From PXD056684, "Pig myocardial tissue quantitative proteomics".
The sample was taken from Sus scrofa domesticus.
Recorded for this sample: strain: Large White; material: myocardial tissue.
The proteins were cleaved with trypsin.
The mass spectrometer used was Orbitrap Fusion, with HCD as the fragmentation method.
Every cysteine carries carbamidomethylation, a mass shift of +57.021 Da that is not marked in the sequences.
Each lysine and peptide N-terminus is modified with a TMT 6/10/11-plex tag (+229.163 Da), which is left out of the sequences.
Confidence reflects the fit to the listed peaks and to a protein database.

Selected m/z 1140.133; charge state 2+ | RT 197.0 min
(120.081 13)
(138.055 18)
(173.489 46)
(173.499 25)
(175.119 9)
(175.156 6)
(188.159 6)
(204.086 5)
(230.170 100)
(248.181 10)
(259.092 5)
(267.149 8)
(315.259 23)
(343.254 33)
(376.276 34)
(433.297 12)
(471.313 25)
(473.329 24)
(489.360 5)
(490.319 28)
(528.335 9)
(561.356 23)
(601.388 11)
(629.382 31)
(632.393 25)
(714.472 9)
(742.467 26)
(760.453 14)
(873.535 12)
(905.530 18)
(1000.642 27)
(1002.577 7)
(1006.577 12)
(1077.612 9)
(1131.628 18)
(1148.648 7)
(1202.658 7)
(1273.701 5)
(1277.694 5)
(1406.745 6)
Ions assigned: 230.170 = whole tag, 376.276 = y1, 343.254 = b1, 629.382 = b4, 490.319 = y3, 742.467 = b5, 632.393 = y5, 471.313 = b2, 561.356 = y4, 315.259 = a1, 905.530 = b6, 1131.628 = y9, 760.453 = y6, 873.535 = y7, 1006.577 = b7, 433.297 = y2, 601.388 = a4, 1077.612 = b8, 528.335 = b3, 714.472 = a5, 1202.658 = y10, 1148.648 = b9, 1002.577 = y8, 1406.745 = b11, 1277.694 = b10, 1273.701 = y11, 259.092 = internal EE
Peptide call: LQGTIYTAAEEIQAAGGK
Match probability: 99%
Molecular formula: C95[13C]8H169N23[15N]2O32
Explained intensity: 72%
Bond coverage: 17 of 17
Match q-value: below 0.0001
Residues whose order the peaks leave open: none